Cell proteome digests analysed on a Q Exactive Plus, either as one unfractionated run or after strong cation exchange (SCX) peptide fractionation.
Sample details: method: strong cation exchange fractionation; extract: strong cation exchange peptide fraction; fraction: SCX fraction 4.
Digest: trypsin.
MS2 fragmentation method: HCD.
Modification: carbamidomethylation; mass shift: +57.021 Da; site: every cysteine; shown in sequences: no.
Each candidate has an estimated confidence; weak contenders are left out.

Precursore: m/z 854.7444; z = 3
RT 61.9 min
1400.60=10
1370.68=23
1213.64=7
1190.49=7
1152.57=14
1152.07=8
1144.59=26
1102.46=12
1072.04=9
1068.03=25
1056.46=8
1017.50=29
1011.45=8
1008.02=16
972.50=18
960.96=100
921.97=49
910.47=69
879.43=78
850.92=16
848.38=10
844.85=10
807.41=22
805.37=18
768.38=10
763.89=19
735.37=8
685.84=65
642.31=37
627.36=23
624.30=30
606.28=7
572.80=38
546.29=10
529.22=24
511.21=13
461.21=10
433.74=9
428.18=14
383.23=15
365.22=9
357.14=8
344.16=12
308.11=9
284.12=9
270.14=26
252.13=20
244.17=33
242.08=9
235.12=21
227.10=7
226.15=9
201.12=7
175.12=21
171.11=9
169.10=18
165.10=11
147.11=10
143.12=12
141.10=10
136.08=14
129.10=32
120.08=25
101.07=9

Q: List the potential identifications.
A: GSDPATLYGSSGVPEPHPGEPVQQR
Probability correct: 99%
Alternatives: none found

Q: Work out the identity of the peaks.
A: 175.12 y1+, 627.36 y5+, 910.47 y8+, 1144.59 y10+, 572.80 y10++, 1370.68 y12+, 685.84 y12++, 735.37 y13++, 763.89 y14++, 807.41 y15++, 850.92 y16++, 879.43 y17++, 960.96 y18++, 1017.50 y19++, 1068.03 y20++, 1152.07 y22++, 768.38 y22+++, 357.14 b4+, 428.18 b5+, 529.22 b6+, 642.31 b7+, 805.37 b8+, 242.08 b3-H2O+, 511.21 b6-H2O+, 624.30 b7-H2O+, 141.10 internal PA-CO, 169.10 internal PA, 227.10 internal PE, 235.12 internal PH, 252.13 internal PAT-H2O, 270.14 internal PAT, 284.12 internal DPA, 383.23 internal PATL, 461.21 internal PEPH, 546.29 internal PATLY, 101.07 imm. Q, 136.08 imm. Y, 1152.57 y22++ M+1